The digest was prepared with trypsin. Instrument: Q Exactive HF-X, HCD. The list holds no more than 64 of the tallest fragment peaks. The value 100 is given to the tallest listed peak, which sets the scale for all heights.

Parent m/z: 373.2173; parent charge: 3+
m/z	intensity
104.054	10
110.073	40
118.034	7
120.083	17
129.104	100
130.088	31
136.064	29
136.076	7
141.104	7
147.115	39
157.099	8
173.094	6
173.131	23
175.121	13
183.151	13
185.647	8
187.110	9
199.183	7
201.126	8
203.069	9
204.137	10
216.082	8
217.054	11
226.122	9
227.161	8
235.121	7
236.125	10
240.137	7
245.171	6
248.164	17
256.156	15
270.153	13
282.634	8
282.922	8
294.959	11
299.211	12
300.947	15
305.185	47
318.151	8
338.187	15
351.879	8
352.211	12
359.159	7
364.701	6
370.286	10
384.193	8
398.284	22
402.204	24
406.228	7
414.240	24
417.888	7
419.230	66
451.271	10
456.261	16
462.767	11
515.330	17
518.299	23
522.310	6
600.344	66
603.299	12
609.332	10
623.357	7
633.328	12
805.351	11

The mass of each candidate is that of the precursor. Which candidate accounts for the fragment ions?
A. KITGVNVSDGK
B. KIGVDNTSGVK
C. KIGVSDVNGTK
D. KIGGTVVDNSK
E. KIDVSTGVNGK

Answer: C (KIGVSDVNGTK).

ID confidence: 0.99
Assigned peaks: 129.10: y1-18, 130.09: y1-17, 141.10: b3-18(2+), 147.12: y1, 248.16: y2, 299.21: b3, 305.19: y3, 359.16: internal GVSD, 370.29: a4, 398.28: b4, 402.20: y4-17, 419.23: y4, 518.30: y5, 600.34: b6, 633.33: y6